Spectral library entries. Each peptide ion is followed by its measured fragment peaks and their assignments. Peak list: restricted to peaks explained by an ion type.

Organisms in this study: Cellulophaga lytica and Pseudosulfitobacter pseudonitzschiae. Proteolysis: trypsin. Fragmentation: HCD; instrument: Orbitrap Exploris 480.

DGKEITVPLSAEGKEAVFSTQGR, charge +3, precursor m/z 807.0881
```text
175.119	11 = y1+
283.141	13 = b3-H2O+
301.151	11 = b3+
412.183	11 = b4-H2O+
430.193	26 = b4+
489.235	7 = y9-NH3++
498.257	7 = PLSAE internal
543.278	18 = b5+
548.282	11 = y5+
590.309	6 = y11++
626.312	5 = b6-H2O+
644.326	8 = b6+
695.347	24 = y6+
725.383	15 = b7-H2O+
733.867	9 = y14++
743.395	21 = b7+
749.734	6 = y21+++
769.397	5 = b15-NH3++
794.420	17 = y7+
801.090	10 = p-H2O+++
801.417	16 = p-NH3+++
829.926	6 = y16-H2O++
838.935	100 = y16++
865.453	20 = y8+
888.471	23 = y17++
936.486	5 = b18++
938.993	30 = y18++
994.498	25 = y9+
1051.049	4 = y20-H2O++
1060.061	25 = y20++
1179.617	14 = y11+
1308.649	5 = y12+
1676.870	6 = y16+
```
Chance of being right: 99%